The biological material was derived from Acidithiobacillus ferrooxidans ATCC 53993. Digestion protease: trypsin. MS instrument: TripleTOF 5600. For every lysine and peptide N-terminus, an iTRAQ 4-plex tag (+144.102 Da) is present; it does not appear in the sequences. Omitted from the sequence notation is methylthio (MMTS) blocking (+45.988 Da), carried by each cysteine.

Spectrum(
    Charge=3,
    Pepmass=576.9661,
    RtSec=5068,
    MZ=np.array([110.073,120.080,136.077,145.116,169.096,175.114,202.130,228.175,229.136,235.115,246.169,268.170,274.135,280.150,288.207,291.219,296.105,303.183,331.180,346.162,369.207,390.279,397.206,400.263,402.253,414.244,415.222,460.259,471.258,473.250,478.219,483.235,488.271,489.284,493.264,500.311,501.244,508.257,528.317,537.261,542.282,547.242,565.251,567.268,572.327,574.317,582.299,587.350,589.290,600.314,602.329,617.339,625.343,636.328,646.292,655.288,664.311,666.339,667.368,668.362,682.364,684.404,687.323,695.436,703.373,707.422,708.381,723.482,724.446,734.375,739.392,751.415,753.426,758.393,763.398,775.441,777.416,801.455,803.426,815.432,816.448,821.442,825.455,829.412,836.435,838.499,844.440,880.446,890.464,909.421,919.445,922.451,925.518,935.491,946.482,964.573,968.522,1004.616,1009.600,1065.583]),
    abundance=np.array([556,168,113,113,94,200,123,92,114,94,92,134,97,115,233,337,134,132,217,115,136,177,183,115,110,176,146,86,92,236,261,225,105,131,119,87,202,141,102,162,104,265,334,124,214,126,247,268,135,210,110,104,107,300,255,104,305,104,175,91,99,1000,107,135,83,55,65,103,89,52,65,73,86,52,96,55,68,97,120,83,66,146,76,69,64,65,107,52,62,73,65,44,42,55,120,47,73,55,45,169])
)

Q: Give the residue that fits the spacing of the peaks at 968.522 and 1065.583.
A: The two peaks differ by 97.061; this matches proline (P), residue mass 97.053.

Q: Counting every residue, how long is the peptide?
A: Residue count: 14.

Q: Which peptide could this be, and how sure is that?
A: GEM[Oxidation]SVPFHPAVELR
Conf.: confident, 99%
Close rivals: none found

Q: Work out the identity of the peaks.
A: immonium H = 110.07; immonium F = 120.08; b1+ = 202.13; y2+ = 288.21; a2+ = 303.18; b2+ = 331.18; PAVE internal = 397.21; b4-CH4SO+ = 501.24; b4+ = 565.25; y10-NH3++ = 574.32; y5+ = 587.35; b5-CH4SO+ = 600.31; y11-H2O++ = 617.34; b5-H2O+ = 646.29; b5+ = 664.31; y6-NH3+ = 667.37; y6+ = 684.40; y8+ = 968.52; y9+ = 1065.58